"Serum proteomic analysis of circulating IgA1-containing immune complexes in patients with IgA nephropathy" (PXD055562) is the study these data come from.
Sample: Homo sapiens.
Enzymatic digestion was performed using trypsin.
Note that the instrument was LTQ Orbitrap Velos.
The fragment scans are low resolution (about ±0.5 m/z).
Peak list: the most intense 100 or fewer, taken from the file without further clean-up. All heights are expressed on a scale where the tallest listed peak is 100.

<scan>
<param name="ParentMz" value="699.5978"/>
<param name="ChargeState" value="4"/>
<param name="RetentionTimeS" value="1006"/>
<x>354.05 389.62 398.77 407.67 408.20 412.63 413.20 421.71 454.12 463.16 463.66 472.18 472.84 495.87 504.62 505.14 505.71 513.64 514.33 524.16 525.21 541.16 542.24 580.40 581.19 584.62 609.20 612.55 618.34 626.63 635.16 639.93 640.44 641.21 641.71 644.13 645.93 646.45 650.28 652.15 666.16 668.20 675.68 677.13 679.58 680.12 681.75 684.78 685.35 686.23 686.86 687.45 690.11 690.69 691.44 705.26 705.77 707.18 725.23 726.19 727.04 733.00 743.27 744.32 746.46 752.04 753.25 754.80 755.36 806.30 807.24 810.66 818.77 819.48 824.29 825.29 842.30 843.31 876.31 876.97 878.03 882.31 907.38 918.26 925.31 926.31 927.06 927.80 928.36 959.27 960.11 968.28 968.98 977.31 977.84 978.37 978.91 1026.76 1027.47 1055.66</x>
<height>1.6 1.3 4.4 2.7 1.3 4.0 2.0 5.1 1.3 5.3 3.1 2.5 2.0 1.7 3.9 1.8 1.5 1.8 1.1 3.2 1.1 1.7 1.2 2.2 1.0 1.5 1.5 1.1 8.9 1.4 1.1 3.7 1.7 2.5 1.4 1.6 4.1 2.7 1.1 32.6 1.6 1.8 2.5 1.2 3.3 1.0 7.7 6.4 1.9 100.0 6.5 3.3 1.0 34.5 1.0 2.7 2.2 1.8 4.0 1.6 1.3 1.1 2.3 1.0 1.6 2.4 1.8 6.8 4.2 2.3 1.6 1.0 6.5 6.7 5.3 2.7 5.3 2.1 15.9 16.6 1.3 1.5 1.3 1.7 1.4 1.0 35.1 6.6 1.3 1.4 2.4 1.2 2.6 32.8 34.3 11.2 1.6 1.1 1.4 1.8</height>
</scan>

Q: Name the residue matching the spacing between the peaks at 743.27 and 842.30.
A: Observed 99.03, residue mass 99.07, matched to valine (V).

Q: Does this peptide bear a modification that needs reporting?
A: Nope.

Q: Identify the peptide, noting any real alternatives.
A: EGKQVGSGVTTDQVQAEAKESGPTTYK
Assignment confidence: secure, 99%
Other possibilities: -

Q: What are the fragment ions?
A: 686.23 is b7 | 927.06 is y17++ | 977.84 is y18++ | 652.15 is y18+++ | 876.31 is y16++ | 618.34 is y17+++ | 842.30 is b9 | 743.27 is b8 | 843.31 is b9 isotope | 744.32 is b8 isotope

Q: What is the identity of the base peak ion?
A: It is b7 at m/z 686.23: the first 7 residues (EGKQVGS), charge 1+.

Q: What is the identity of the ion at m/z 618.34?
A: The peak at m/z 618.34 is assigned to y17+++, which represents the last 17 residues (TDQVQAEAKESGPTTYK), charge 3+.

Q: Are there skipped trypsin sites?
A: 2, after K3 and K19.